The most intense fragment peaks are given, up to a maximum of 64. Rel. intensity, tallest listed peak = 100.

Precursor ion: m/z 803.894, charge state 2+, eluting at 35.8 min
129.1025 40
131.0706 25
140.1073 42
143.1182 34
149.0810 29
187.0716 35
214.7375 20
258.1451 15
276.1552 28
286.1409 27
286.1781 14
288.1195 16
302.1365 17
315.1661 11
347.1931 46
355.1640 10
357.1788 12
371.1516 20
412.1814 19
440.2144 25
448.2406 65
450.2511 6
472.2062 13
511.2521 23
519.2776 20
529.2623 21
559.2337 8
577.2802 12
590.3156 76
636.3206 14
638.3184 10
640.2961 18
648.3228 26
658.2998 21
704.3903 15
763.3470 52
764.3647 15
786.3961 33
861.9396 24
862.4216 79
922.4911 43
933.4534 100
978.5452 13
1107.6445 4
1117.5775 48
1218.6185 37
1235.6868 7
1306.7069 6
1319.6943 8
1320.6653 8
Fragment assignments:
y2 276.1552
y3 347.1931
y4 448.2406
y5 577.2802
y6 648.3228
y7 763.3470
y8 862.4216
y9 933.4534
y10 1117.5775
y11 1218.6185
b2 187.0716
b3 288.1195
y1-H2O 129.1025
y2-H2O 258.1451
b4-H2O 371.1516
b5-H2O 472.2062
AVD internal 286.1409
TK[Propionyl] internal 286.1781
AET internal 302.1365
AVDA internal 357.1788
Suggested sequence: GETTTK[Propionyl]AVDAETAEK
Match probability: 90%
PTMs: propionylation on K6
Monoisotopic mass: 1605.7734 Da
Bond coverage: 12 of 14
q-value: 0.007
From protein: Immunoglobulin G-binding protein G (spg, P06654)
Residues: 310-324
Neutral mass: 1605.773 Da

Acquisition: Sample source (organism): Plasmodium falciparum 3D7. Experimental condition: strain: 3D7. The proteins were cleaved with trypsin. Instrument and fragmentation method: Q Exactive HF-X, HCD.